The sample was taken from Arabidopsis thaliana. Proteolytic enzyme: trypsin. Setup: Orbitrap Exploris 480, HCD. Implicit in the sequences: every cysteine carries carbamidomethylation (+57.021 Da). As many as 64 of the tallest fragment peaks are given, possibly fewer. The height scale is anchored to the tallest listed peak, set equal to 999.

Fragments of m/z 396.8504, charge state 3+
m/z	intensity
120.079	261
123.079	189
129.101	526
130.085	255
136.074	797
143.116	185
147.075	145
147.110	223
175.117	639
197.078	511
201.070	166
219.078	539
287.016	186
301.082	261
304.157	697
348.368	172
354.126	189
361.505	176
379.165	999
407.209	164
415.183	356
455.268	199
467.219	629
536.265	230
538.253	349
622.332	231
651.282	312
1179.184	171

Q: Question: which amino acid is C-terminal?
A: Arginine, symbol R.

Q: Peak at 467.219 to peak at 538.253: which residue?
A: Taking the difference yields 71.034, in agreement with alanine (A), residue mass 71.037.

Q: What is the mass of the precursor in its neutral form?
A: Mass (neutral) 1187.529 Da, computed as (m/z − 1.00728) × 3.

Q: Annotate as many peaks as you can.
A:
175.117 y_1
304.157 y_2
467.219 y_3
538.253 y_4
407.209 b_3
651.282 b_5
120.079 F immonium
136.074 Y immonium

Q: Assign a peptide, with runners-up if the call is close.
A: KMFEDAYER (firm)

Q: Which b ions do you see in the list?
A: b3 and b5.

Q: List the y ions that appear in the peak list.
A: y1, y2, y3 and y4.